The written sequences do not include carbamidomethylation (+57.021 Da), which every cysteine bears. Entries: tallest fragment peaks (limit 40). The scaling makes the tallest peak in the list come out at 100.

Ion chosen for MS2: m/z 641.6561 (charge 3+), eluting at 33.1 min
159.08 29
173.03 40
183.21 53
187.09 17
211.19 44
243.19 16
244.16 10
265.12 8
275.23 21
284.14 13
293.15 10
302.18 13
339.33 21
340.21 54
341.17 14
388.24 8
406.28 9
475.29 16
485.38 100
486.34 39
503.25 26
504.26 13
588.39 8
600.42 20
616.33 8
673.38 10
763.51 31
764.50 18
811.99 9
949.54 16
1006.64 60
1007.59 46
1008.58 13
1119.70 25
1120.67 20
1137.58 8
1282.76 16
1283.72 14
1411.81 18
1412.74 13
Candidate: DGEPLEYLGWYDPLKK
Certainty: near certain, 99%
Competing matches: none found
Modified residues: none; Chemical formula: C91H131N19O27; Precursor mass error: +0.2 ppm; Intensity explained: 64%; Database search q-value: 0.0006; Protein match: 30S ribosomal protein S16, chloroplastic (CHLRE_12g494450v5, A8JDN8); Protein positions: 64-79; Taxon: Chlamydomonas reinhardtii
Fragment annotation:
275.23  y2+
388.24  y3+
485.38  y4+
243.19  y4++
600.42  y5+
763.51  y6+
949.54  y7+
475.29  y7++
1006.64  y8+
1119.70  y9+
1282.76  y10+
1411.81  y11+
173.03  b2+
302.18  b3+
284.14  b3-H2O+
159.08  imm W
486.34  y4+ M+1
764.50  y6+ M+1
1007.59  y8+ M+1
1120.67  y9+ M+1
1283.72  y10+ M+1
1412.74  y11+ M+1

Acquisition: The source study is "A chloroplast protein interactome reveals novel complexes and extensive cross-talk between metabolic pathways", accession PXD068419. This sample is of Chlamydomonas reinhardtii origin. The peptides result from digestion with trypsin. The experiment used Orbitrap Fusion Lumos as its mass spectrometer. Fragments were measured at unit resolution, so match them within 0.5 m/z.